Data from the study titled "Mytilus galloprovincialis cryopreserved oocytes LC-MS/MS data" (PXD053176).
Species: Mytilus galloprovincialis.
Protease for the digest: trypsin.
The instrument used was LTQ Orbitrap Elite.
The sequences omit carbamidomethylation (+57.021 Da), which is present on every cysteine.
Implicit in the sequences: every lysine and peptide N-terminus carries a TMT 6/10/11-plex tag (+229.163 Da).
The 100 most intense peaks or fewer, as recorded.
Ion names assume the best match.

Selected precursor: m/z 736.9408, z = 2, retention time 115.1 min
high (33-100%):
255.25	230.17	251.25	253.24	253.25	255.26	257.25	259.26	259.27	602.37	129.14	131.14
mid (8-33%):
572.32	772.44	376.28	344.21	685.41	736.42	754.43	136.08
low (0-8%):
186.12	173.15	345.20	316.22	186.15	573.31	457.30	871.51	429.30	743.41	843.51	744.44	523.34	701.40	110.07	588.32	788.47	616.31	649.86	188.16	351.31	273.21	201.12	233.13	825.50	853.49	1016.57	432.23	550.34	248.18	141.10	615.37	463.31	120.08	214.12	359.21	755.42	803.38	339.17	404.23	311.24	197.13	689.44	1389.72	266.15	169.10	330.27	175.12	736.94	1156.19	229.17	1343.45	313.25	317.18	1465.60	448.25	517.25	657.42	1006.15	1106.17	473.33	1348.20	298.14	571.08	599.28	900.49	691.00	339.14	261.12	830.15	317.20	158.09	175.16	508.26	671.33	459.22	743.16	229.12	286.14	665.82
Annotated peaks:
| m/z | ion |
|---|---|
| 129.14 | tag reporter |
| 131.14 | tag reporter |
| 230.17 | tag ion |
| 316.22 | a1 |
| 344.21 | b1 |
| 376.28 | y1 |
| 429.30 | a2 |
| 457.30 | b2 |
| 572.32 | b3 |
| 602.37 | y3 |
| 657.42 | a4 |
| 685.41 | b4 |
| 736.94 | p²⁺ |
| 744.44 | a5 |
| 754.43 | b5-H2O |
| 772.44 | b5 |
| 788.47 | y5 |
| 843.51 | a6 |
| 853.49 | b6-H2O |
| 871.51 | b6 |
Match: NIDLSVPEK 99%
Mods: only the fixed ones
Molecular formula: C60[13C]8H115N13[15N]2O20
Theoretical neutral mass: 1471.8652 Da
Intensity explained: 33%
Backbone bonds with an ion: 7 of 8
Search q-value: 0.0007
Precursor neutral mass: 1471.867 Da
Order not fixed by the main ion series: P7-E8